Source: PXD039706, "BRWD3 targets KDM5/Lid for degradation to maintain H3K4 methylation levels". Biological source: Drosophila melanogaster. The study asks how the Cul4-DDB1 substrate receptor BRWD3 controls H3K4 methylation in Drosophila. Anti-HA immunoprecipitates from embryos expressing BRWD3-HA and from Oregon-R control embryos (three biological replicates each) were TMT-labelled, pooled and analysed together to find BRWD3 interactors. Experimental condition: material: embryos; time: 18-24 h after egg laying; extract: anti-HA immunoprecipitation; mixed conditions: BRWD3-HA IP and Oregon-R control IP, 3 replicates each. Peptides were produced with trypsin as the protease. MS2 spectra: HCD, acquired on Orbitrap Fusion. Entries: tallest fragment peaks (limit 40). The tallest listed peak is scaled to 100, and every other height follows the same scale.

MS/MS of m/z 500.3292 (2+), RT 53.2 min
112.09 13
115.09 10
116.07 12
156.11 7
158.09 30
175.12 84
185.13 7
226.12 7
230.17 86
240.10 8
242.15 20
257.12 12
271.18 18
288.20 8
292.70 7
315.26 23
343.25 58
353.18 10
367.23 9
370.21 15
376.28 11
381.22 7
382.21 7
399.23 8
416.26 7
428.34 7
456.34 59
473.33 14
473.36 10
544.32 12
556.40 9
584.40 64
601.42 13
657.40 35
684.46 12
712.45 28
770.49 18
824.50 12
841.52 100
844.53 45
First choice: [TMT6plex]-LLNAAIR
Chance of being right: 70%
Alternatives: [TMT6plex]-LINAALR - 15%
The sequence fits with Ile and with Leu.
Measured neutral mass: 998.644 Da
Peaks accounted for for the leading candidate: 175.12 y1, 288.20 y2, 544.32 y5, 657.40 y6, 343.25 b1, 456.34 b2, 712.45 b5, 158.09 y1-NH3, 271.18 y2-NH3, 315.26 a1, 428.34 a2, 684.46 a5, 257.12 internal NAA, 370.21 internal LNAA, 112.09 imm R-NH3, 230.17 intact tag